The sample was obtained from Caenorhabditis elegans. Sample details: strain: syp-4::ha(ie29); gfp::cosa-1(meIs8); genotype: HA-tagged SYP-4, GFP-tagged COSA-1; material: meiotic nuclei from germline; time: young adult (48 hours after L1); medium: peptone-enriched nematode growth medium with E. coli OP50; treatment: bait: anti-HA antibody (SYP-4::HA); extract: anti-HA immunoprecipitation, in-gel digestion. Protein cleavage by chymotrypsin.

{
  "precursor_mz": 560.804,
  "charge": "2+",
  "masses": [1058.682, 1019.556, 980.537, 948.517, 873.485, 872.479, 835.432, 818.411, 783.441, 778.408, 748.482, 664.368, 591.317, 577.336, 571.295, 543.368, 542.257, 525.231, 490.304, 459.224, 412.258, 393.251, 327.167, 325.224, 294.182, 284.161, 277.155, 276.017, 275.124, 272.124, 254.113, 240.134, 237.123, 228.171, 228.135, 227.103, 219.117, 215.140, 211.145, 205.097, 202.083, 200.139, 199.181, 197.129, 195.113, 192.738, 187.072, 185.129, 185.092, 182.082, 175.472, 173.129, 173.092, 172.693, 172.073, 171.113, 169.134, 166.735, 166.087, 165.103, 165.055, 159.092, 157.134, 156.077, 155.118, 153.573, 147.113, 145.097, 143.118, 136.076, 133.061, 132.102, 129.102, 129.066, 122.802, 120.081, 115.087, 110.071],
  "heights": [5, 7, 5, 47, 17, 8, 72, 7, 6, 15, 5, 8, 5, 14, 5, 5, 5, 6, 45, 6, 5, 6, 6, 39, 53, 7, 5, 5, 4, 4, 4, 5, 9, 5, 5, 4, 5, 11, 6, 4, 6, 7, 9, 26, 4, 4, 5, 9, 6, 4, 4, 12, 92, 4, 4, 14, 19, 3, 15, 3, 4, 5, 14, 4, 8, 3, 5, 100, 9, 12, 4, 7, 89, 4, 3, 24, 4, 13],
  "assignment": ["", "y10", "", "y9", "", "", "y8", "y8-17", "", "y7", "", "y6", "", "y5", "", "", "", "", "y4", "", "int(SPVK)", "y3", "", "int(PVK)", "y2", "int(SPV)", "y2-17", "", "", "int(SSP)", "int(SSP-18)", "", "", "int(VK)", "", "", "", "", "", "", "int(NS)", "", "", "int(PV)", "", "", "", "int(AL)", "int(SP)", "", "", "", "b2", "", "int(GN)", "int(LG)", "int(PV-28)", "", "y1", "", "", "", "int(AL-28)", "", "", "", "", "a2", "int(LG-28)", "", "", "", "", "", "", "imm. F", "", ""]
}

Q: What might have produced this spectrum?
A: TALGNSSPVKF
Certainty: very strong

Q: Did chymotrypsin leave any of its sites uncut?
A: Missed cleavage count: 1; located after L3.

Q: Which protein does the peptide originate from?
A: Peptidase M16 N-terminal domain-containing protein (ucr-2.2, Q22370), residues 275 to 285.

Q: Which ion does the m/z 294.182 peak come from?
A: m/z 294.182 is y2: the last 2 residues (KF), charge 1+.